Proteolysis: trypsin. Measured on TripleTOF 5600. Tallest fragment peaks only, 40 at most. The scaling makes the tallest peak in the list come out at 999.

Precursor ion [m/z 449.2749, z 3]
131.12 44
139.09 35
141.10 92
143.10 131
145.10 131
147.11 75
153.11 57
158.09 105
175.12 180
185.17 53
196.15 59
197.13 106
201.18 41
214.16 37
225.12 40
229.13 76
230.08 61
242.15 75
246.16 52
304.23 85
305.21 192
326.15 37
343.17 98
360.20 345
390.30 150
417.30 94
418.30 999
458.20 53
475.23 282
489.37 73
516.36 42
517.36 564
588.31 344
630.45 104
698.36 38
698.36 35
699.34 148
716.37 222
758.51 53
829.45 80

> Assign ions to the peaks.
m/z 158.09: y1-NH3
m/z 175.12: y1
m/z 214.16: int(LQ-CO)
m/z 229.13: y2-NH3
m/z 230.08: int(DN)
m/z 242.15: int(LQ)
m/z 246.16: y2
m/z 305.21: intact tag
m/z 343.17: y3-NH3
m/z 360.20: y3
m/z 390.30: a1
m/z 418.30: b1
m/z 458.20: y4-NH3
m/z 475.23: y4
m/z 489.37: a2
m/z 517.36: b2
m/z 588.31: y5
m/z 630.45: b3
m/z 698.36: y6-H2O
m/z 699.34: y6-NH3
m/z 716.37: y6
m/z 758.51: b4
m/z 829.45: y7

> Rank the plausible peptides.
[iTRAQ8plex]-IVLQIDNAR
Estimated confidence: 99%

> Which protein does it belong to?
Keratin, type I cytoskeletal 18 (KRT18, P05783), residues 150 to 158 (other genes whose proteins hold it: 1).

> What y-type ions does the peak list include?
y1, y2, y3, y4, y5, y6 and y7.

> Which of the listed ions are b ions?
b1, b2, b3 and b4.

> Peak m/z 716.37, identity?
The identity of the m/z 716.37 peak is y6: the last 6 residues (QIDNAR), charge 1+.